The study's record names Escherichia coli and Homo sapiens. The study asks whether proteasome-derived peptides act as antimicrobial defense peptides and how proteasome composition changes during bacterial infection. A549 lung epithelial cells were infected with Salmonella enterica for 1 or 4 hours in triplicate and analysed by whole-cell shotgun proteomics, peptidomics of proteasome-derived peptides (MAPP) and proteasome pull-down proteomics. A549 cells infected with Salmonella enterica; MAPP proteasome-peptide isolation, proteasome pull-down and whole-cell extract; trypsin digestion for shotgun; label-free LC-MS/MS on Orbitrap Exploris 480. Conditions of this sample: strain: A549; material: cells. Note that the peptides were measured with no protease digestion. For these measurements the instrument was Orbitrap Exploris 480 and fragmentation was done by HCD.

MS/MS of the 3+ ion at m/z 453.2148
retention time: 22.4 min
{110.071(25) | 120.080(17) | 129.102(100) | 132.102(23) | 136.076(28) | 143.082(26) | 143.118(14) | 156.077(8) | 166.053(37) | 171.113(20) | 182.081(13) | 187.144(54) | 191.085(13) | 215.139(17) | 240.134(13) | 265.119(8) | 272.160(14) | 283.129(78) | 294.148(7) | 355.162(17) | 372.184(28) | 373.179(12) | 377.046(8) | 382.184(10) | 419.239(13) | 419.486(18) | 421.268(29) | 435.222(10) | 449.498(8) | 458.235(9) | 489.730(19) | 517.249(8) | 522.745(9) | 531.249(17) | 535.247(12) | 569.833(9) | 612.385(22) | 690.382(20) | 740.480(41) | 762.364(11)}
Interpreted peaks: 132.102 -> y_1+ +L | 372.184 -> b_3+ +KQD | 535.247 -> b_4+ +Y | 489.730 -> b_8++ | 215.139 -> y_2-H2O+ | 240.134 -> b_2-NH3+ | 120.080 -> b_2-H2O++ | 355.162 -> b_3-NH3+ | 517.249 -> b_4-H2O+ | 136.076 -> Imm-Y
Putative IDs: {"KQDYKEGEM[Oxidation]TL": "90%"}
Mods: oxidation on M9; Molecular formula: C57H92N14O22S; Calculated monoisotopic mass: 1356.6231 Da; Precursor mass error: -0.4 ppm; Protein's organism: Homo sapiens; Measured neutral mass: 1356.623 Da